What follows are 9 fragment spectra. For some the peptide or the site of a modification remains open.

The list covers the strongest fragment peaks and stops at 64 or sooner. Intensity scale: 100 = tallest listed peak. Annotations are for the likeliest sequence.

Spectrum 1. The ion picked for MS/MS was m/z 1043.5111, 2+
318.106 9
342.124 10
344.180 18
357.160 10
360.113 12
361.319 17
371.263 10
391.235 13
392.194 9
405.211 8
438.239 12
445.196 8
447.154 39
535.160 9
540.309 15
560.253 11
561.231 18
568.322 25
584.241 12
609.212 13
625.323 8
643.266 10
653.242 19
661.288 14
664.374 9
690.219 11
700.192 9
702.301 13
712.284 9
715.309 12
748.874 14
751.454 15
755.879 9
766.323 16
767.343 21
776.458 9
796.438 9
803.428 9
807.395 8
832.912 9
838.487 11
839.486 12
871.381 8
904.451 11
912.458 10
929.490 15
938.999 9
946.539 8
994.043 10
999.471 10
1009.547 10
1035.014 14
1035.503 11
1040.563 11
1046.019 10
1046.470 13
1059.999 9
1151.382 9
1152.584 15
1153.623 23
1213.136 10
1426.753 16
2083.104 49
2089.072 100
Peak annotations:
751.454 → y6
838.487 → y7 +S
447.154 → b4
661.288 → b6 +LT
839.486 → y7 M+1
Assignment: DMAELTC[Carbamidomethyl]LNEASVLHNLR 0.85
Mods: carbamidomethylation on C7; Molecular formula: C86H144N26O30S2; Explained intensity: 10%; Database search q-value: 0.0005

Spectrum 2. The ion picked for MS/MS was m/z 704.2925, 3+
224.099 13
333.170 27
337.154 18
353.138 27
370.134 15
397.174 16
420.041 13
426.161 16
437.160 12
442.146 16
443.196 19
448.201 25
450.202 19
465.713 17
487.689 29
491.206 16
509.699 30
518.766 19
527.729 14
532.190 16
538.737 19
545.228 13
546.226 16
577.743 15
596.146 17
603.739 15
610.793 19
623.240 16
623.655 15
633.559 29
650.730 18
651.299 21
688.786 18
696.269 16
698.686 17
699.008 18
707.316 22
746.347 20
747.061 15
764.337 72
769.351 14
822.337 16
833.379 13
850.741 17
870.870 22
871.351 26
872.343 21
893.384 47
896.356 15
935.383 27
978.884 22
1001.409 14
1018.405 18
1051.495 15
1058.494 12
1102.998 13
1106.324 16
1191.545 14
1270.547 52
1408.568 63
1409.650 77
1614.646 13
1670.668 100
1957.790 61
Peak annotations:
448.201 → y4
707.316 → y7 +ATS
764.337 → y8 +G
893.384 → y9 +E
870.870 → y17^2+
935.383 → y18^2+ +E
978.884 → y19^2+ +S
1018.405 → b10
224.099 → b3-18
Assignment: GPSEAPQEAEAEEGATSDGEK with a sodium ion in place of a proton (+21.982 Da) (unlocalised) 0.40

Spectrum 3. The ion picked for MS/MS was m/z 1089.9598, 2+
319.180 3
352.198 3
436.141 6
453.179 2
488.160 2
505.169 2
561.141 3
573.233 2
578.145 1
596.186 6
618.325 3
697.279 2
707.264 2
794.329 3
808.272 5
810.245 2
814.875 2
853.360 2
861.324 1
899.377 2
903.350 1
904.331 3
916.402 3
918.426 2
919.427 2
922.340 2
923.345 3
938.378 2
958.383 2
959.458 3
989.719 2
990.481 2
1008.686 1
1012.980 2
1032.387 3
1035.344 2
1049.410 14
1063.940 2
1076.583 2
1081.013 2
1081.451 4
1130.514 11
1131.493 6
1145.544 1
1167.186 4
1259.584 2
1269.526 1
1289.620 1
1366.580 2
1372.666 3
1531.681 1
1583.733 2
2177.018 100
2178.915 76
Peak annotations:
319.180 → y3 +SGR
618.325 → y6 +LGE
918.426 → y9 +GQD
1130.514 → y11 +PN[Deamidated]
1583.733 → y15
596.186 → b5
808.272 → b7 +PD
1049.410 → b9 +LQ
903.350 → b8-18
1032.387 → b9-17
1081.451 → parent-17^2+
2178.915 → parent
Assignment: STC[Carbamidomethyl]SC[Carbamidomethyl]PDLQPN[Deamidated]GQDLGESGR 0.85
Mods: carbamidomethylation on C3, carbamidomethylation on C5 and deamidation on N11; Molecular formula: C84H135N27O37S2; Explained intensity: 40%

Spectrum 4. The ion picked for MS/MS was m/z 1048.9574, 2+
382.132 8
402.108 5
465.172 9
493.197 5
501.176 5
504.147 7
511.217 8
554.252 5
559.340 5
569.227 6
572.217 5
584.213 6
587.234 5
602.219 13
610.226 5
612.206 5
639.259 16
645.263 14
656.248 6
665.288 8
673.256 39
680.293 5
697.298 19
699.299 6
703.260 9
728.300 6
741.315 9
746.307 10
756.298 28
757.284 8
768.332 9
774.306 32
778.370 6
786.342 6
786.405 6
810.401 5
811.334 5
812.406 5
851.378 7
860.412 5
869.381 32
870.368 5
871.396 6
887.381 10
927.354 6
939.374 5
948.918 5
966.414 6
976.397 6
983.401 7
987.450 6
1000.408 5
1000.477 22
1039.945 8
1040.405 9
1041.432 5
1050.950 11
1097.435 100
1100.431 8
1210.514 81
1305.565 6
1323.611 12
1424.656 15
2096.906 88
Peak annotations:
639.259 → y5
811.334 → y7 +TA
983.401 → y9 +GD
1040.405 → y10 +G
1097.435 → y11 +G
1210.514 → y12 +I
1323.611 → y13 +I
1424.656 → y14 +T
673.256 → b7
774.306 → b8 +T
887.381 → b9 +I
1000.477 → b10 +I
756.298 → b8-18
757.284 → b8-17
869.381 → b9-18
870.368 → b9-17
645.263 → a7
1039.945 → parent-18^2+
2096.906 → parent
402.108 → internal SN[Ammonia-loss]GC[Carbamidomethyl]
Assignment: ATSN[Ammonia-loss]GC[Carbamidomethyl]VTIIGGGDTATC[Carbamidomethyl]C[Carbamidomethyl]AK 0.35

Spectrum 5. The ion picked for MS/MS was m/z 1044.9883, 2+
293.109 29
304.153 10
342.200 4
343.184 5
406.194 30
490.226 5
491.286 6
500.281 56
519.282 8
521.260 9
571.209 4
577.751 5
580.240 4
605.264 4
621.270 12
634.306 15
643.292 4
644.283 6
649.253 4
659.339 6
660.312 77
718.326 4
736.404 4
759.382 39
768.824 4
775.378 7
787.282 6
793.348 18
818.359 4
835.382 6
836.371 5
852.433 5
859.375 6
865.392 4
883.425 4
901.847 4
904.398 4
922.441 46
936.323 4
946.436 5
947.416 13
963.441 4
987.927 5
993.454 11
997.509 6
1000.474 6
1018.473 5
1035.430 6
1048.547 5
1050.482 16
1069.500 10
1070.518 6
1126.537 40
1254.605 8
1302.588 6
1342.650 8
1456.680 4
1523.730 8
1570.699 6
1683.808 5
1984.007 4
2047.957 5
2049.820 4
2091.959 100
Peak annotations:
500.281 → y4
660.312 → y5 +C[Carbamidomethyl]
759.382 → y6 +V
922.441 → y7 +Y
1069.500 → y8 +F
1126.537 → y9 +G
1254.605 → y10 +Q
1570.699 → y13 +DNS
1683.808 → y14 +I
293.109 → b2 +YE
406.194 → b3 +I
519.282 → b4 +I
634.306 → b5 +D
835.382 → b7 +NS
963.441 → b8 +Q
643.292 → y5-17
818.359 → b7-17
491.286 → a4
342.200 → internal IID
Assignment: YEIIDNSQGFYVC[Carbamidomethyl]PVER 0.99
Mods: carbamidomethylation on C13; Molecular formula: C93H137N23O30S; Explained intensity: 51%; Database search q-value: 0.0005

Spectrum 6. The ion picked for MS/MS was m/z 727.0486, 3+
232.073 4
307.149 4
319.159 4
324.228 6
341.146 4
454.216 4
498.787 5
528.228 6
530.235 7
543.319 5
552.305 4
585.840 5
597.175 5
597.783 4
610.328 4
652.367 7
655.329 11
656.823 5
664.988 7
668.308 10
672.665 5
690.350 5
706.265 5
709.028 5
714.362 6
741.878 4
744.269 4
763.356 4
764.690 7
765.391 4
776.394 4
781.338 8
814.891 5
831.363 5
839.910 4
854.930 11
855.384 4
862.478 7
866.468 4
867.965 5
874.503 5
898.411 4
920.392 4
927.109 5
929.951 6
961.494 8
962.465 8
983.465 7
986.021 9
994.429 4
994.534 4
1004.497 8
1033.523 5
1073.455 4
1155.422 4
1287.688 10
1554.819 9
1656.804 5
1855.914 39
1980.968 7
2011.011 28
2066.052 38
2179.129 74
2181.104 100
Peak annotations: nothing assigned
Assignment: no peptide assigned

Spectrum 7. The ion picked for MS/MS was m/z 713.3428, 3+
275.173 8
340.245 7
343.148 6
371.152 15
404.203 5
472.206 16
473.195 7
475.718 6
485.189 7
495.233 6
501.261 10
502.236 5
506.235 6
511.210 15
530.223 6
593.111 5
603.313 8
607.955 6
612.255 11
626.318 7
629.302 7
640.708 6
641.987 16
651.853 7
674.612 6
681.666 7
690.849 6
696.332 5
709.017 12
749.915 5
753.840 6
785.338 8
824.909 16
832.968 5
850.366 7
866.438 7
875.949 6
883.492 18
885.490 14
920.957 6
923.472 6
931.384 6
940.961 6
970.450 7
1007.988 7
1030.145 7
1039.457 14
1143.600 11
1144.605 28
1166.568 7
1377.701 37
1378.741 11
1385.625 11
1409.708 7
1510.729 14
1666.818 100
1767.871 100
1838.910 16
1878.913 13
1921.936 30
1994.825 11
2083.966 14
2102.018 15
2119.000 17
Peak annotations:
275.173 → y2 +QK
501.261 → y4 +PE
883.492 → y8
1143.600 → y10 +PY
1377.701 → y12 +PH
824.909 → y15^2+ +GT[Dehydrated]M
1921.936 → y18 +TAT
866.438 → y16-18^2+
371.152 → b4-18
472.206 → b5-18
612.255 → b7-18
495.233 → internal PHPY
Assignment: ESTATGT[Dehydrated]MPHPYPALTPEQK 0.30

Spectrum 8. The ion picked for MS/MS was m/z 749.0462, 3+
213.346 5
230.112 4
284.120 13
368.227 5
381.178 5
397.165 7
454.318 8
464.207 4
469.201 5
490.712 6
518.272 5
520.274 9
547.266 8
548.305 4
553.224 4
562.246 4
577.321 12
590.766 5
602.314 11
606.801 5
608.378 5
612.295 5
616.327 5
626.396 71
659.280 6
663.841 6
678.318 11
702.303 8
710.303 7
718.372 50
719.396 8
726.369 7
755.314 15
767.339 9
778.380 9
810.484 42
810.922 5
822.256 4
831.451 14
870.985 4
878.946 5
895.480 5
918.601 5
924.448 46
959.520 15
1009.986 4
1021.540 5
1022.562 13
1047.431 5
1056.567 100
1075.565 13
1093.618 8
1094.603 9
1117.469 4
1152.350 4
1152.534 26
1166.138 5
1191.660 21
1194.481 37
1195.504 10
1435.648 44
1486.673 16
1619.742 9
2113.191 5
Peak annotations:
547.266 → y5
678.318 → y6 +M
924.448 → y8 +FV
1152.534 → y10 +PM
612.295 → y11^2+ +A
1435.648 → y13 +PD
1619.742 → y15 +PS
454.318 → b4
626.396 → b6 +TA
810.484 → b8 +PS
1022.562 → b10 +PD
1093.618 → b11 +A
608.378 → b6-18
726.369 → b14-17^2+
381.178 → internal PDAP
Assignment: RVVVTAPSPDAPMFVMGVN[Deamidated]EK 0.75

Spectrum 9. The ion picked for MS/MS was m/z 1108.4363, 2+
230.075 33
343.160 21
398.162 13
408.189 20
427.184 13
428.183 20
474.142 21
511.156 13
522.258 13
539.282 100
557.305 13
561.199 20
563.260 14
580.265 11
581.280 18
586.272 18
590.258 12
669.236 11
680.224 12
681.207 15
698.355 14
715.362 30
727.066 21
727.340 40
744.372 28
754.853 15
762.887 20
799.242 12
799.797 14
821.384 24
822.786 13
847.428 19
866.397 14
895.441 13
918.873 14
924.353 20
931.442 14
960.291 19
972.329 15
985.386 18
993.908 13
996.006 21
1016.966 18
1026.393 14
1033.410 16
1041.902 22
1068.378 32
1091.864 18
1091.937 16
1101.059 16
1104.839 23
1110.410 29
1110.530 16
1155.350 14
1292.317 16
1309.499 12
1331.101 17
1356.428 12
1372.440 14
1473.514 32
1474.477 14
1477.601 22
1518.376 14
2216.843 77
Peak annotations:
799.242 → y8
1372.440 → y13
230.075 → b2 +DN
343.160 → b3 +L
931.442 → b8
427.184 → b4-17
539.282 → b5-18
Assignment: DNLTLWTSDQQDDDGGEGNN with a sodium ion in place of a proton (+21.982 Da); the site is not settled 0.40

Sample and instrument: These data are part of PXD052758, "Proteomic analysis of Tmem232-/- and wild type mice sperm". Sample species: Mus musculus. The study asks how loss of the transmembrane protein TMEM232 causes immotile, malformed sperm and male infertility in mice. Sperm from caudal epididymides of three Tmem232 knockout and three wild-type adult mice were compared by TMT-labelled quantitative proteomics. Proteins were digested with trypsin. The instrument in this experiment was timsTOF Pro. These are deconvoluted peaks, so an ion of higher charge, the precursor included, can appear at its 1+ m/z.